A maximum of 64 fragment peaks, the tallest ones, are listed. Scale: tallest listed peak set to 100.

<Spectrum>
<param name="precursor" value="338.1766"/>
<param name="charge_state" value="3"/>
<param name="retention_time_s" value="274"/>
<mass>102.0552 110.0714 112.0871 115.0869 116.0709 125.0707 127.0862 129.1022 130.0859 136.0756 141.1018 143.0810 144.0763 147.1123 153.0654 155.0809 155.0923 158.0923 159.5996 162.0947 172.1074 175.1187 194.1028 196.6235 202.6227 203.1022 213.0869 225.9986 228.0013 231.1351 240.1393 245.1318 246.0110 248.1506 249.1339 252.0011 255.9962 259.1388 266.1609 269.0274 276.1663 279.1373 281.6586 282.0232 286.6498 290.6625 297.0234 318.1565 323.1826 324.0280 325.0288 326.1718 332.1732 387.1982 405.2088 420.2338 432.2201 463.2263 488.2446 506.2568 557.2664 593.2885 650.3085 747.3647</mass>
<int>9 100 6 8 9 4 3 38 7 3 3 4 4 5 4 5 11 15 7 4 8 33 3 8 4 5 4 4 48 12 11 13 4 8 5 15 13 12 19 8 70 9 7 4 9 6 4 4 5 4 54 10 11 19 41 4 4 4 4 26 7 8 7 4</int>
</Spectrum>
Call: HKPGSTETR - 99%
Elemental formula: C41H69N15O15 | Explained intensity: 53% | Cleavages seen: 7 of 8 | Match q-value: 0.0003 | Organism: Mus musculus
What each peak is: 102.0552 (imm. E), 110.0714 (imm. H), 112.0871 (imm. R-NH3), 125.0707 (b2-NH3^2), 127.0862 (internal-PG-CO), 155.0809 (internal-PG), 158.0923 (y1-NH3), 175.1187 (y1), 194.1028 (y3-H2O^2), 245.1318 (b5-H2O^2), 248.1506 (b2-H2O), 249.1339 (b2-NH3), 259.1388 (y2-NH3), 266.1609 (b2), 276.1663 (y2), 332.1732 (precursor-H2O^3), 387.1982 (y3-H2O), 405.2088 (y3), 420.2338 (b4), 488.2446 (y4-H2O), 506.2568 (y4), 593.2885 (y5), 650.3085 (y6), 747.3647 (y7)

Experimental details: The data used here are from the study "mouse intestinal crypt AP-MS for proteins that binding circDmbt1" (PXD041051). Organism of origin: Mus musculus. Sample conditions: material: intestinal crypt protein extract; treatment: control RNA probe pull-down; extract: biotin RNA probe pull-down eluate. Protein cleavage by trypsin. MS instrument: Q Exactive | fragmentation: HCD.